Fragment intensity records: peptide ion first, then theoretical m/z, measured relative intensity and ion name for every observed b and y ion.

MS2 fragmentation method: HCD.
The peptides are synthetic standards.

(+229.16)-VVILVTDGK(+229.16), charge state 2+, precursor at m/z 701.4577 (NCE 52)
329.239[100] = b1
376.276[7] = y1
428.307[71] = b2
433.297[29] = y2
541.391[27] = b3
548.324[3] = y3
649.372[4] = y4
654.475[7] = b4
748.440[2] = y5

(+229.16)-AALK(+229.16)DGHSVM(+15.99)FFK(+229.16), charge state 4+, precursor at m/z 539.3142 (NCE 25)
262.176[1] = y2^2+
335.710[2] = y3^2+
376.276[32] = y1
384.569[16] = b7^3+
409.228[27] = y4^2+
413.580[61] = b8^3+
446.603[42] = b9^3+
458.762[10] = y5^2+
479.310[39] = b5^2+
495.615[100] = b10^3+
502.278[7] = y6^2+
507.821[9] = b6^2+
544.638[32] = b11^3+
557.309[1] = y10^3+
576.351[45] = b7^2+
593.660[9] = b12^3+
599.318[20] = y8^2+
619.867[29] = b8^2+
669.401[31] = b9^2+
670.413[61] = y3
742.918[6] = b10^2+
816.453[4] = b11^2+
817.448[53] = y4
916.516[4] = y5
1003.548[2] = y6

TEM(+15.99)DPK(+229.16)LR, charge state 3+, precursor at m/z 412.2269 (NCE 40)
175.119[14] = y1
231.098[4] = b2
288.203[4] = y2
323.234[2] = y3^2+
371.760[100] = y4^2+
429.274[6] = y5^2+
502.792[4] = y6^2+
567.313[1] = y7^2+